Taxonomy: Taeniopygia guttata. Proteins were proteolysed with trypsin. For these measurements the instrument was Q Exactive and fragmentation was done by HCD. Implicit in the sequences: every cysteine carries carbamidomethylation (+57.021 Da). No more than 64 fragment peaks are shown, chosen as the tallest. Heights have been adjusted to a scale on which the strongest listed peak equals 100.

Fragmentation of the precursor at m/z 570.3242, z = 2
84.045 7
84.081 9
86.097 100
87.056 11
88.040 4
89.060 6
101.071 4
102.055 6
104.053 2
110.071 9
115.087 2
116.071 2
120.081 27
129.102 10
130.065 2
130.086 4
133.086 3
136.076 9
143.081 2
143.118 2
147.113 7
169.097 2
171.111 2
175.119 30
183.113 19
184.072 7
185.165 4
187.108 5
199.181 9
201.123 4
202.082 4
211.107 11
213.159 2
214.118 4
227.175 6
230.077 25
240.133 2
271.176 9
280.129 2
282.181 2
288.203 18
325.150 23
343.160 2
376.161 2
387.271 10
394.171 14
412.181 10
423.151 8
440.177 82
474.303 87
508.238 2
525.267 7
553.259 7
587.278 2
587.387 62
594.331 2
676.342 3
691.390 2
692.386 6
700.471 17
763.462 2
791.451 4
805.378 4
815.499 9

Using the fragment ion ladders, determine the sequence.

The precursor ion at m/z 570.3242 carries charge 2+, so its neutral mass is 1138.634 Da.

The y series is read from the C-terminus and starts from water plus a proton (19.018):
y1 175.119: +156.101 = R
y2 288.203: +113.084 = L/I
y3 387.271: +99.068 = V
y4 474.303: +87.032 = S
y5 587.387: +113.084 = L/I
y6 700.471: +113.084 = L/I
y7 815.499: +115.028 = D
Difference between MH+ and the last y ion: 324.14 = an unassigned stretch

b ladder, starting at 1.007 for a proton, read from the N-terminus:
b? 211.107: +210.100 = an unassigned stretch
b? 325.150: +114.043 = N
b? 440.177: +115.027 = D
b? 553.259: +113.082 = L/I

That gives <gap 210.100>NDLLSVLR; these steps do not settle the rest. Any L could be I.

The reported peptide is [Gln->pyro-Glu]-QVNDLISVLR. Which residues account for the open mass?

210.100 Da is [Gln->pyro-Glu]-QV, whose residues add up to 210.100.
The whole peptide comes to 1138.635 Da, against 1138.634 measured.

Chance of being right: 0.99
Matched peaks: 86.097 [imm(L/I)], 474.303 [y4], 440.177 [b4], 587.387 [y5], 175.119 [y1], 230.077 [ND internal], 325.150 [b3], 183.113 [a2], 288.203 [y2], 700.471 [y6], 87.056 [imm(N)], 211.107 [b2], 412.181 [a4], 387.271 [y3], 199.181 [LI-CO internal], 271.176 [y2-NH3], 815.499 [y7], 423.151 [b4-NH3], 525.267 [a5], 553.259 [b5], 84.045 [a1], 227.175 [LI internal], 187.108 [SV internal], 185.165 [VL-CO internal], 201.123 [IS internal], 202.082 [ND-CO internal], 214.118 [VN internal], 88.040 [imm(D)], 101.071 [imm(Q)], 169.097 [SV-H2O internal], 213.159 [VL internal], 343.160 [NDL internal]